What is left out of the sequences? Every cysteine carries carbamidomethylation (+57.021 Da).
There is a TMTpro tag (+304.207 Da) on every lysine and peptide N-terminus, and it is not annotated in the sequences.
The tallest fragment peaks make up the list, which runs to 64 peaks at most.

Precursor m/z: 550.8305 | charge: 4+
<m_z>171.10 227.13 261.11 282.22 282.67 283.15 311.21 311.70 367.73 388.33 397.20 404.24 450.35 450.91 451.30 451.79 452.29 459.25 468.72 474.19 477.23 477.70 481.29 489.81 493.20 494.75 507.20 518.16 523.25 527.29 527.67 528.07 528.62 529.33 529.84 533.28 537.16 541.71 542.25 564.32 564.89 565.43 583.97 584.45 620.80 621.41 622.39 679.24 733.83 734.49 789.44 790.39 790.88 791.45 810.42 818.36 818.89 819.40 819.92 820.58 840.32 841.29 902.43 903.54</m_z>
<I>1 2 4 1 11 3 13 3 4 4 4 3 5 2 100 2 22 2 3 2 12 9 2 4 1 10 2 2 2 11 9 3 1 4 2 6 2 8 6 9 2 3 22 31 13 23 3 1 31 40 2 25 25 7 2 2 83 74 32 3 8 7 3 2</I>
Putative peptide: EVWSLHALPEIGLK 99%
Modified residues: only the fixed ones; Formula: C91[13C]14H168N20[15N]4O26; Explained intensity: 50%; Cleavages seen: 7 of 13; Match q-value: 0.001; Organism: Streptomyces formicae; Observed mass: 2199.293 Da; Residues whose order the peaks leave open: E1-V2, S4-L8, P9-E10
Ions assigned:
  282.67 y2^2
  311.21 y3^2
  367.73 y4^2
  451.30 y1
  494.75 y11^3
  533.28 b2
  564.32 y2 or b7^2
  620.80 b8^2
  621.41 y3
  622.39 y3 13C
  733.83 b10^2
  734.49 y4
  790.39 b11^2
  818.89 b12^2

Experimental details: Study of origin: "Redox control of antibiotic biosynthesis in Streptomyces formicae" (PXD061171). Sampled organism(s): Streptomyces formicae. The sample: material: whole-cell biomass; medium: SFM agar; time: 5 days growth. The proteins had been digested by trypsin. The instrument in this experiment was Orbitrap Eclipse; ions were fragmented by CID. Low-resolution MS/MS; allow 0.5 m/z on fragment masses.